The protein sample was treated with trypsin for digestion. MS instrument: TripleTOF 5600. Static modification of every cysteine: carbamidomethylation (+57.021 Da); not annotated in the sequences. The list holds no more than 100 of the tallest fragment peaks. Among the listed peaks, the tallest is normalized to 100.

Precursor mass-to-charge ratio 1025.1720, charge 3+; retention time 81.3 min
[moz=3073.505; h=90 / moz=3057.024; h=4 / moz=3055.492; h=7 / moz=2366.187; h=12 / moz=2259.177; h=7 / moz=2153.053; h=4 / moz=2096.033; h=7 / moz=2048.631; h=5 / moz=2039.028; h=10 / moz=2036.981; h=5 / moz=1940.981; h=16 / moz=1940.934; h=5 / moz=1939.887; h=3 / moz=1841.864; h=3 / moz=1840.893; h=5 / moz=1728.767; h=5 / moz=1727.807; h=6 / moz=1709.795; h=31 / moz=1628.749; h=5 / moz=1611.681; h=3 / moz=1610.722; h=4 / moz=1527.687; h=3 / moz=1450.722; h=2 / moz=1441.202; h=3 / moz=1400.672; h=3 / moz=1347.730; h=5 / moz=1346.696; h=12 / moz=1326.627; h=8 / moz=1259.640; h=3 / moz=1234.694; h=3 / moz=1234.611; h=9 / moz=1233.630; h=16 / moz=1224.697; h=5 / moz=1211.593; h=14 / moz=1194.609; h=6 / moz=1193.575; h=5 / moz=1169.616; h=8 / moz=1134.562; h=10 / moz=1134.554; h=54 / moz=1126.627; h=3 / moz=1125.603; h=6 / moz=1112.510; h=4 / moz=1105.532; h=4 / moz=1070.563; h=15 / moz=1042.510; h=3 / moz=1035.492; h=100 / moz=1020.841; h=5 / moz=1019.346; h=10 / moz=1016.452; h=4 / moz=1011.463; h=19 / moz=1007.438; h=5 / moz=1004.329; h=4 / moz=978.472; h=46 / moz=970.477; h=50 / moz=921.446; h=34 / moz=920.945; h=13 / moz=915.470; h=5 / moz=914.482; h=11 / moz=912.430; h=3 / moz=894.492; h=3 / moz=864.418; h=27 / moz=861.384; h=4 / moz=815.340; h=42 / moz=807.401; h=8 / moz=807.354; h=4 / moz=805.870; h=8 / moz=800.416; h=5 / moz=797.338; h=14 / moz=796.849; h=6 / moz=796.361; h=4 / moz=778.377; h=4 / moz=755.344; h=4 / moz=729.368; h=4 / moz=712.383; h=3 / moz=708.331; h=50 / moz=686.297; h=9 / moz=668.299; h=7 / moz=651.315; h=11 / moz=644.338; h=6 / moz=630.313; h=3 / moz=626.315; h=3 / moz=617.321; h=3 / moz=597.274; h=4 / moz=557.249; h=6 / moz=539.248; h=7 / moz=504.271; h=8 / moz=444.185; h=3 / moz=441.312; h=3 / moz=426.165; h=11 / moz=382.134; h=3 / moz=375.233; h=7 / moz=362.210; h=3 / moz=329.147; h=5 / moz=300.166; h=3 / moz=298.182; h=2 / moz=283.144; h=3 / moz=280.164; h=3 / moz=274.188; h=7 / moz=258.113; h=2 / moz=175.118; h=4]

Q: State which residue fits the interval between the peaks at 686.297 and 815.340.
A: The gap amounts to 129.043; the matching residue is glutamate (E) at residue mass 129.043.

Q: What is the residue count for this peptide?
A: Its length is 31 residues.

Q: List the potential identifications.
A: EAGADLEEPVTVDNSTVLVVGGGGVGM(+15.99)ETVR (prob. 0.98)

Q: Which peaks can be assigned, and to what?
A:
175.118: y1
258.113: b3
274.188: y2
329.147: b4
375.233: y3
426.165: b5-H2O
504.271: y4
539.248: b6-H2O
557.249: b6
617.321: y13^2
626.315: int(PVTVDN)
644.338: y6-CH4SO
651.315: y5
668.299: b7-H2O
686.297: b7
708.331: y6
797.338: b8-H2O
807.401: y7
815.340: b8
864.418: y8
921.446: y9
978.472: y10
1011.463: b10
1035.492: y11
1070.563: y12-CH4SO
1112.510: b11
1134.554: y12
1193.575: b12-H2O
1194.609: y24^2
1211.593: b12
1233.630: y13
1326.627: b13
1346.696: y14
1527.687: b15
1610.722: b16-H2O
1611.681: b16-NH3
1628.749: b16
1709.795: b17-H2O
1727.807: b17
1840.893: b18
2039.028: b20
2096.033: b21
2153.053: b22
2259.177: y23
2366.187: b25
3073.505: parent